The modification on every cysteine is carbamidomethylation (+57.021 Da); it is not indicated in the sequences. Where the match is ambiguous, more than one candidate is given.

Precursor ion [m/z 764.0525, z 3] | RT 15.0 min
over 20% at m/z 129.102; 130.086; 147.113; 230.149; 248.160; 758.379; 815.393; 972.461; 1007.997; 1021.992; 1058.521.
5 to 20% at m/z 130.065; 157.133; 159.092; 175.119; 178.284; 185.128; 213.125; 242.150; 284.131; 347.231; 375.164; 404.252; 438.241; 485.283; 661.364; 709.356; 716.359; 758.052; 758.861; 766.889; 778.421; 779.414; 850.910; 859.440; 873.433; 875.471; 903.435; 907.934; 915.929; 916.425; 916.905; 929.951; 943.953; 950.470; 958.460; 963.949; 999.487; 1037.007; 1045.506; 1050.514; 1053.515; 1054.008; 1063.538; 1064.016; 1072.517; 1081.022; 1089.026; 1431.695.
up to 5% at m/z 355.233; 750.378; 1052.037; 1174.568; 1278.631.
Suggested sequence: IASGRPYNPSMSRPDAWGVTK
Confidence in the match: 0.99
Close rivals: none in contention
Modifications: none; Formula: C100H156N30O30S; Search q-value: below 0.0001; Observed mass: 2289.136 Da
Ions assigned: y1-H2O+ 129.102; y1-NH3+ 130.086; y1+ 147.113; a2+ 157.133; imm W 159.092; b2+ 185.128; y2-H2O+ 230.149; y2+ 248.160; y3+ 347.231; internal PYN 375.164; y4+ 404.252; b5+ 485.283; y6+ 661.364; b13++ 709.356; y13++ 716.359; precursor-H2O+++ 758.052; precursor-NH3+++ 758.379; b15++ 815.393; b16++ 850.910; b8+ 859.440; y8+ 873.433; y16++ 903.435; b17++ 943.953; b18-NH3++ 963.949; b18++ 972.461; b19++ 1021.992; y19++ 1053.515; y19++ isotope 1054.008; b20-NH3++ 1064.016; b20++ 1072.517; y20++ 1089.026; b11+ 1174.568; y13+ 1431.695

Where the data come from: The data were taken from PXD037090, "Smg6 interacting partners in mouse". organism=Mus musculus. The sample: material: chromatoid body from testis; genotype: Smg6 germ-cell conditional knockout (Ngn3-Cre); extract: DDX4 immunoprecipitation (chromatoid body isolation). The enzyme used for digestion was trypsin. The instrument in this experiment was LTQ Orbitrap Elite; ions were fragmented by HCD.